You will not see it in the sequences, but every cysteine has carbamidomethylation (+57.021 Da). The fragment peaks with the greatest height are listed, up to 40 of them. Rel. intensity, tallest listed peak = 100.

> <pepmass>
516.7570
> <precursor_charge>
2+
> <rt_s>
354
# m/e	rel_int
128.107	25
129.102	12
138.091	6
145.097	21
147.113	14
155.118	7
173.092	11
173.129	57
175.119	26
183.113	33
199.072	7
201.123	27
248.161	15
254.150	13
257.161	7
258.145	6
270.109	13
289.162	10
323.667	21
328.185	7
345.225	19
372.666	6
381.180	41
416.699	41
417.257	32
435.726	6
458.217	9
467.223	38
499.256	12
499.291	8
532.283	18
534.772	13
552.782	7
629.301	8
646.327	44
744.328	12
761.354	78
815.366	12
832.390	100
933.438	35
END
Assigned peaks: 175.119 (y1) | 289.162 (y2) | 417.257 (y3) | 532.283 (y4) | 646.327 (y5) | 323.667 (y5++) | 761.354 (y6) | 381.180 (y6++) | 832.390 (y7) | 416.699 (y7++) | 933.438 (y8) | 467.223 (y8++) | 201.123 (b2) | 629.301 (y5-NH3) | 744.328 (y6-NH3) | 372.666 (y6-NH3++) | 815.366 (y7-NH3) | 458.217 (y8-H2O++) | 183.113 (b2-H2O) | 254.150 (b3-H2O) | 173.129 (a2) | 145.097 (internal-TA-CO) | 173.092 (internal-TA)
Peptide: VTAN[+0.9840]NDKNR
Probability correct: 99%
Mods: deamidation on N4
Calculated mass: 1031.4996 Da
Precursor mass error: -0.1 ppm
Explained intensity: 79%
Bond coverage: 8 of 8
From protein: Filamin-A (FLNA, P21333)
Location: 332-340
Taxon: Homo sapiens

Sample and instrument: The biological material was derived from Homo sapiens. Sample conditions: clinical group: histologically normal; time: adult; material: urinary bladder; extract: SDS-PAGE gel protein fractionation; method: gel fractionation, LTQ Orbitrap Elite; fraction: 08. Peptides were generated by digestion with trypsin. Fragmentation by HCD.